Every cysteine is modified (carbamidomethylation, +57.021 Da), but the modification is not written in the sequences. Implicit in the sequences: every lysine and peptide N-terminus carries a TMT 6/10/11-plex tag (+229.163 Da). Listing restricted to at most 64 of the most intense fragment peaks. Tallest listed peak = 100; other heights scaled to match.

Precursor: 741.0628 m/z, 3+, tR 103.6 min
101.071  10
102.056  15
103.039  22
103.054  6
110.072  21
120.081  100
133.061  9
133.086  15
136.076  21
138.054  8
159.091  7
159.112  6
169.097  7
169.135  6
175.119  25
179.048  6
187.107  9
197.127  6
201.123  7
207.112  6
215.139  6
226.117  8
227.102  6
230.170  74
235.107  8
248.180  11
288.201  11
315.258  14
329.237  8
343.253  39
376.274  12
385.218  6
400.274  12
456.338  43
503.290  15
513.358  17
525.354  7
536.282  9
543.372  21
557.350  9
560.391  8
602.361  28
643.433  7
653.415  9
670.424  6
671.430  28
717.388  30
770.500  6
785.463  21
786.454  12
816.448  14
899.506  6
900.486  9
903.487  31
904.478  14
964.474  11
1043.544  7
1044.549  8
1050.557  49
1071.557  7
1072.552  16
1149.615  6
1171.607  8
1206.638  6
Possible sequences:
  ILSQNNN(deam)GVFSVDVTNLR as its M+1 isotope [0.35]
  ILSQN(deam)NN(deam)GVFSVDVTNLR [0.25]
  ILSQNN(deam)N(deam)GVFSVDVTNLR [0.25]
Protein's organism: Equus caballus
Peak labels (best match): 120.081 is Imm-F | 230.170 is cleaved tag | 1050.557 is y_9 | 456.338 is b_2 | 343.253 is b_1 | 903.487 is y_8 | 717.388 is y_6 | 602.361 is y_5 | 671.430 is b_4 | 175.119 is y_1 | 543.372 is b_3 | 785.463 is b_5 | 1072.552 is b_8 iso1 | 503.290 is y_4 | 315.258 is a_1 | 816.448 is y_7 | 288.201 is y_2 | 101.071 is Imm-Q | 187.107 is int(SV) | 653.415 is b_4-H2O | 235.107 is int(FS) | 201.123 is int(LS) | 169.097 is int(SV-H2O) | 525.354 is b_3-H2O | 1071.557 is b_8 | 643.433 is a_4 | 385.218 is y_3-NH3 | 207.112 is int(FS-CO) | 1149.615 is y_10 | 899.506 is b_6 | 159.112 is int(SV-CO) | 1206.638 is y_11

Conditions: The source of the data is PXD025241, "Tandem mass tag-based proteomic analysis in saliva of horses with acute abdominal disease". Source organism: Equus caballus. Experimental condition: material: saliva; mixed conditions: acute abdominal disease and healthy horses with pooled internal standard. Proteolysis: trypsin. For these measurements the instrument was Q Exactive Plus.